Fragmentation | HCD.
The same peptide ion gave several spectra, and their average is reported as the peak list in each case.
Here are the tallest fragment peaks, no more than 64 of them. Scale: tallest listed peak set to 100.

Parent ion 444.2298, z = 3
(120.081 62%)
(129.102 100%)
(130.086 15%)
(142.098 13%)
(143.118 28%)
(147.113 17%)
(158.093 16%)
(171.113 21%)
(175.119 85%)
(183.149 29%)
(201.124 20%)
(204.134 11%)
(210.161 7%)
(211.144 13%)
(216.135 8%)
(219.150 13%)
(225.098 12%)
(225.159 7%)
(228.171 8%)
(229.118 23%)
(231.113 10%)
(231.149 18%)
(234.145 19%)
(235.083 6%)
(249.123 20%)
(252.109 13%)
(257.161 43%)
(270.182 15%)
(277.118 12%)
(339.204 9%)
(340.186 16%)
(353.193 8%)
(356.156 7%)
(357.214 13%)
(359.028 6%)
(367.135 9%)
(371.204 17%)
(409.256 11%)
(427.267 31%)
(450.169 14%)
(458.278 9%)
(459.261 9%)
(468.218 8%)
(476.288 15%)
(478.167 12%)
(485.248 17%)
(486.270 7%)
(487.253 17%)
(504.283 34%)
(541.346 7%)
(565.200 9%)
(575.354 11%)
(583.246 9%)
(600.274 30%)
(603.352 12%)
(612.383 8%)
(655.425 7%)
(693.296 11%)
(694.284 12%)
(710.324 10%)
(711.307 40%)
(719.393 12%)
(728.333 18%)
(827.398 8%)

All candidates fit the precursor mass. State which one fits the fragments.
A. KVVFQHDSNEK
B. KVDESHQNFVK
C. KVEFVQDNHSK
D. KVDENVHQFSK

Option C, KVEFVQDNHSK.

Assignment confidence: 0.99
Fragment matches: 120.081 (imm F), 129.102 (y1-H2O), 130.086 (y1-NH3), 147.113 (y1), 210.161 (b2-H2O), 211.144 (b2-NH3), 216.135 (y2-H2O), 228.171 (b2), 234.145 (y2), 339.204 (b3-H2O), 340.186 (b3-NH3), 353.193 (y3-H2O), 356.156 (y6-NH3^2), 357.214 (b3), 367.135 (int(DNH)), 371.204 (y3), 468.218 (y4-NH3), 476.288 (a4), 485.248 (y4), 486.270 (b4-H2O), 487.253 (b4-NH3), 504.283 (b4), 575.354 (a5), 583.246 (y5-NH3), 600.274 (y5), 603.352 (b5), 710.324 (y6-H2O), 711.307 (y6-NH3), 728.333 (y6), 827.398 (y7)